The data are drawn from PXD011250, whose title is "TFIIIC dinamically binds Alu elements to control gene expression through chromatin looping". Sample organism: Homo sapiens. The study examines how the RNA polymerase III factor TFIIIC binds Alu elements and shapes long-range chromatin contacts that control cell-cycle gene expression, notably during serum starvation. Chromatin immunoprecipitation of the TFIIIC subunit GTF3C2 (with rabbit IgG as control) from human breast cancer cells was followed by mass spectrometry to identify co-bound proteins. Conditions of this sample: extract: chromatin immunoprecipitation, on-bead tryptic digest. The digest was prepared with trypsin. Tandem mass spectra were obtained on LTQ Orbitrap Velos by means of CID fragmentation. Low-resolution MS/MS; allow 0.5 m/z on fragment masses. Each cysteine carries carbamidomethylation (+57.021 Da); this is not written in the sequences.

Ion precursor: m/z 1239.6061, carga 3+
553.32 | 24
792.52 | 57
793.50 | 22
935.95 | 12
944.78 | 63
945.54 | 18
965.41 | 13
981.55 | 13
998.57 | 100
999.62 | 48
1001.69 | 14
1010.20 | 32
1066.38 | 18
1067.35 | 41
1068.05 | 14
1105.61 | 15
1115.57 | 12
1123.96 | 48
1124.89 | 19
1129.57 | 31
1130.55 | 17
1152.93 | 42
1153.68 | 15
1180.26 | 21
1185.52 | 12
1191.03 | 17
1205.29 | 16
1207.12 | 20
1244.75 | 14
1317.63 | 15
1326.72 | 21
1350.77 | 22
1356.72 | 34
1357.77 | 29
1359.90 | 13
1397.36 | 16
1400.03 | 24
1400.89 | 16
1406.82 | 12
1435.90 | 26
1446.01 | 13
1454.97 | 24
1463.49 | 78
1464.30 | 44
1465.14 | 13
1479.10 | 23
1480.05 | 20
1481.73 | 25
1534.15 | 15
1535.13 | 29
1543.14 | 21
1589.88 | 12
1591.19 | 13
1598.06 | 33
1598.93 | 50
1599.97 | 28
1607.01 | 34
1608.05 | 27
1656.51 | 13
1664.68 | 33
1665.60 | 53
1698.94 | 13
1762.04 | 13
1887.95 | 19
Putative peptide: FNKDQQSAFYEILNMPNLNEEQRN(deam)GFIQSLK, 75%; FNKDQQSAFYEILNMPNLN(deam)EEQRNGFIQSLK, 5%; FNKDQQSAFYEILNMPN(deam)LNEEQRNGFIQSLK, 5%; something else, 15%
Localization is not certain.
Neutral mass: 3715.796 Da
Annotated peaks (top candidate): 792.52 (y7), 793.50 (y7+i), 944.78 (y16²⁺), 1010.20 (y17²⁺), 1066.38 (b9), 1067.35 (y18²⁺), 1123.96 (y19²⁺), 1152.93 (y29³⁺), 1180.26 (y20²⁺), 1244.75 (y21²⁺), 1400.03 (y23²⁺), 1463.49 (b24²⁺), 1479.10 (y25²⁺), 1543.14 (y26²⁺), 1607.01 (y27²⁺), 1664.68 (y28²⁺), 1698.94 (b14), 1887.95 (y16)